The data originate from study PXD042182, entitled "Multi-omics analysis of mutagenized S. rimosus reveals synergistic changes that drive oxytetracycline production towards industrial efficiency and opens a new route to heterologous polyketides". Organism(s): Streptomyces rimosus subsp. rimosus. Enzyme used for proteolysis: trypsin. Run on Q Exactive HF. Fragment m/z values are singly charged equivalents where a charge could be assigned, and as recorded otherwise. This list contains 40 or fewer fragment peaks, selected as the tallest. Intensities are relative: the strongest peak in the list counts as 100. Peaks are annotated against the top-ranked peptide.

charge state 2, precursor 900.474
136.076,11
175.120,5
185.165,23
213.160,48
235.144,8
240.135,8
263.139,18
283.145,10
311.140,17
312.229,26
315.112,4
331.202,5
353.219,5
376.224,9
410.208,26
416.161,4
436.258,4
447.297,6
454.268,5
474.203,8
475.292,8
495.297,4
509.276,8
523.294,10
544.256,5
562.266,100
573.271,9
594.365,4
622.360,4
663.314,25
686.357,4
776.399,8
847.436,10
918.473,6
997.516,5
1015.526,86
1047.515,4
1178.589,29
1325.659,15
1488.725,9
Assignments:
* 562.266 = y5
* 663.314 = y6 +T
* 776.399 = y7 +L
* 847.436 = y8 +A
* 918.473 = y9 +A
* 1015.526 = y10 +P
* 1178.589 = y11 +Y
* 1325.659 = y12 +F
* 1488.725 = y13 +Y
* 213.160 = b2 +VI
* 312.229 = b3 +V
* 475.292 = b4 +Y
* 622.360 = b5 +F
* 544.256 = y5-H2O
* 997.516 = y10-H2O
* 185.165 = a2
* 447.297 = a4
* 594.365 = a5
* 235.144 = internal VY-CO
* 240.135 = internal PAA
* 263.139 = internal VY
* 283.145 = internal YF-CO
* 311.140 = internal YF
* 315.112 = internal PGC[Carbamidomethyl]
* 353.219 = internal PAAL
* 376.224 = internal IVY
* 410.208 = internal VYF
* 416.161 = internal TPGC[Carbamidomethyl]
* 454.268 = internal PAALT
* 474.203 = internal YFY
* 523.294 = internal IVYF
* 573.271 = internal VYFY
* 136.076 = imm(Y)
Possible peptides:
1. VIVYFYPAALTPGC[Carbamidomethyl]TK (secure, 99%)
Elemental formula: C86H130N18O22S | Matched intensity: 95% | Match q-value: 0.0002 | Protein's organism: Streptomyces rimosus | Precursor neutral mass: 1798.933 Da | Order not shown by the fragments: V1-I2, P12-K16